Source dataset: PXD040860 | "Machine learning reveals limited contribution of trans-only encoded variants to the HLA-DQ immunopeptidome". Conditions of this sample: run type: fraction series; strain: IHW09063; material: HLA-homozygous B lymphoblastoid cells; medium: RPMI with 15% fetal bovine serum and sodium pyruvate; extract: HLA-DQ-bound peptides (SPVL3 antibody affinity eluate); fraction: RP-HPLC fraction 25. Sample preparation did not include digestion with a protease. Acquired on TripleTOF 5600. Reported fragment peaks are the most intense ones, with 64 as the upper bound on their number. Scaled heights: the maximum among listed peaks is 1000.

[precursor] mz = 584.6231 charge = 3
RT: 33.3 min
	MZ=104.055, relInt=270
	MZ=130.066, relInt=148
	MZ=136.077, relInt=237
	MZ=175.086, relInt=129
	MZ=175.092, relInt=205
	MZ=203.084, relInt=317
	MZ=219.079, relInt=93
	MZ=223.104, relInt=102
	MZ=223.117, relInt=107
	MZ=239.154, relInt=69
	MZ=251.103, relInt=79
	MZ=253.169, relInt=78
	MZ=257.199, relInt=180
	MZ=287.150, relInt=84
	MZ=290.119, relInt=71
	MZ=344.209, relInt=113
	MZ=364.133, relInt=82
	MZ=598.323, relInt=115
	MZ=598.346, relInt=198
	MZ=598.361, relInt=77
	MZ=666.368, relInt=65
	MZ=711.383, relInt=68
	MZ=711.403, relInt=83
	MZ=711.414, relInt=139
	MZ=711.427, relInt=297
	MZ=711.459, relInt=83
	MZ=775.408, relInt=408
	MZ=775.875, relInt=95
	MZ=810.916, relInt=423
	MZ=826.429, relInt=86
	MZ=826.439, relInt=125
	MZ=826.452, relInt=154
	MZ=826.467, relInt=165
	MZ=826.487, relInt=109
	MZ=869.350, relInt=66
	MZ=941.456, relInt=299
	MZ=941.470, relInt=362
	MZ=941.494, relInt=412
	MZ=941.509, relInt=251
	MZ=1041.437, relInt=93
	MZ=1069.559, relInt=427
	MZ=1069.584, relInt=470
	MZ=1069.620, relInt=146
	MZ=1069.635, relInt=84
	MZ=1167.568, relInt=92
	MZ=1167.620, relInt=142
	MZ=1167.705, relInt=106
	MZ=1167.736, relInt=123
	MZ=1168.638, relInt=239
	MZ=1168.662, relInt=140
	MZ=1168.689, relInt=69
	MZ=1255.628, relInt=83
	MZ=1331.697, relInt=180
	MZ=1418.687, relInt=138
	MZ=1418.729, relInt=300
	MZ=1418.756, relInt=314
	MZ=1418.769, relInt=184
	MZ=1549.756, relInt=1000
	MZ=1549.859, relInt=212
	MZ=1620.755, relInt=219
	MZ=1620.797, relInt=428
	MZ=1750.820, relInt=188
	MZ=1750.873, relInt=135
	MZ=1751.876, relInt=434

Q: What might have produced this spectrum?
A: MAMSYVKDDIFRIY
Chance of being right: 99%
Other contenders: none

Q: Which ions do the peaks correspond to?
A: y12 = 1549.756 | y13 = 1620.797 | y8 = 1069.559 | y13++ = 810.916 | y12++ = 775.408 | y7 = 941.470 | b2 = 203.084 | y11 = 1418.729 | imm. M = 104.055 | y9 = 1168.638 | imm. Y = 136.077 | a2 = 175.092 | y4 = 598.346 | y10 = 1331.697 | y6 = 826.452 | y5 = 711.414 | int SY-CO = 223.104 | int MS = 219.079 | b9 = 1041.437 | int SY = 251.103 | int AMS = 290.119 | y10++ = 666.368

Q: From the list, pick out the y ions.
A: y4, y5, y6, y7, y8, y9, y10, y11, y12 and y13.

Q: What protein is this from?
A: Sequestosome-1 (SQSTM1, Q13501), residues 85 to 98.

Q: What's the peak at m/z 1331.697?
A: m/z 1331.697 represents y10, namely the last 10 residues (YVKDDIFRIY), charge 1+.